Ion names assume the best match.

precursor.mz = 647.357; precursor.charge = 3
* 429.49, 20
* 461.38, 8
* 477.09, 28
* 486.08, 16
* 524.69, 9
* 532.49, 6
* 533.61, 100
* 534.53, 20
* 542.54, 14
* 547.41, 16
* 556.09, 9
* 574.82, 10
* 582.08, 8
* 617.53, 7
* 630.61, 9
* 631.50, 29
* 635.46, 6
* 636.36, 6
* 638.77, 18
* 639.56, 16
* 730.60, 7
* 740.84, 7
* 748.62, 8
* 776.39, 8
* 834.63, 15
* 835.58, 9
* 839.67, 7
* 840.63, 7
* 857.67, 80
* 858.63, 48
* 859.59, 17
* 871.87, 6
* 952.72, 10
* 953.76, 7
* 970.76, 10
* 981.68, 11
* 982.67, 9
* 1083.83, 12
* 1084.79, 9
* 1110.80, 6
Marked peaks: 461.38 = y4, 532.49 = y5 +A, 857.67 = y8 +PLD, 429.49 = y8(2+), 1083.83 = b10, 542.54 = b10(2+), 740.84 = b14(2+), 776.39 = b15(2+) +A, 839.67 = y8-18, 840.63 = y8-17, 533.61 = b10-18(2+), 582.08 = b11-18(2+), 638.77 = b12-18(2+), 477.09 = b9-18(2+) or y9-18(2+), 486.08 = y9(2+) or b9(2+), 952.72 = b9-18 or y9-18, 970.76 = y9 or b9, 858.63 = y8 13C, 1084.79 = b10 13C
Sequence: RVDNALSLTLPLDAATNR
Est. probability: 90%
Mods: none | Molecular formula: C82H142N26O28 | Backbone bonds with an ion: 4 of 17 | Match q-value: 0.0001 | Observed mass: 1939.049 Da | Order taken from the database: R1-L10, P11-D13, T16-R18

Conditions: This sample is of Selaginella moellendorffii origin. Recorded for this sample: run type: fraction series; material: green tissue; extract: native protein extract, size exclusion chromatography; fraction: SEC fraction 20. Peptides were generated by digestion with trypsin. Analysis was carried out on Orbitrap Fusion Lumos. MS2 resolution: low (0.5 m/z tolerance).